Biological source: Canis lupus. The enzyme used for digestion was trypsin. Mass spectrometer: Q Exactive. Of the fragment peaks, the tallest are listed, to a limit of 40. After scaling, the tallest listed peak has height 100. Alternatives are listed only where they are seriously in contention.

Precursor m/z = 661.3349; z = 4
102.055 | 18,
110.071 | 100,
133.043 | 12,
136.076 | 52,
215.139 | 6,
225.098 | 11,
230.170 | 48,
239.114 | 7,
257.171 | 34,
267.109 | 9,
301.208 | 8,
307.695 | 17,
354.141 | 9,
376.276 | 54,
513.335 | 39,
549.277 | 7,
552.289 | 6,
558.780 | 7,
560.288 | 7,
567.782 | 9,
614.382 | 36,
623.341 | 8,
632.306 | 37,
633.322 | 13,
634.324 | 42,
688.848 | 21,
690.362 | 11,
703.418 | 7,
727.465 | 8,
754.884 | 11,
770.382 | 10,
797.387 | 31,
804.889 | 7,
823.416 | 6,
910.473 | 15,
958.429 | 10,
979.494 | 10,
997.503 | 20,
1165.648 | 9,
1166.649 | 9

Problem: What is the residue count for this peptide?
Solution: It has 18 residues.

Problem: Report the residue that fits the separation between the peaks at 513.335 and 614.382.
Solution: A gap of 101.047 fits threonine (T), residue mass 101.048.

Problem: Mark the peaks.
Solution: 110.071 Imm-H, 376.276 y1, 136.076 Imm-Y, 230.170 intact tag, 634.324 b4, 513.335 y2, 632.306 b9++, 614.382 y3, 257.171 y2++, 797.387 b5, 688.848 b10++, 997.503 b7, 102.055 Imm-E, 307.695 y3++, 910.473 b6, 133.043 Imm-C(cam), 754.884 y10++, 690.362 y9++, 225.098 internal SH, 770.382 b11++, 979.494 b7-H2O, 958.429 b14++, 567.782 b8++, 267.109 internal HE, 354.141 internal SHE, 727.465 y4, 558.780 b8-H2O++, 804.889 b12-H2O++, 239.114 internal TH, 549.277 y11+++, 823.416 y11++, 552.289 y7++, 215.139 internal IT

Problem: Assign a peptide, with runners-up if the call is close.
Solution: [TMT6plex]-SSTEYLSHELYSC[Carbamidomethyl]EITHK[TMT6plex]
Chance of being right: 0.99

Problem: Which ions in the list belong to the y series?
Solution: y1, y2, y3, y4, y7, y9, y10 and y11.

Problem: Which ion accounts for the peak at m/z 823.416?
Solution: The identity of the m/z 823.416 peak is y11++: the last 11 residues (HELYSCEITHK), charge 2+.

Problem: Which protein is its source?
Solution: Ig-like domain-containing protein (A0A8I3NNP1), residues 188 to 205 (not unique: other genes encoding it, 1).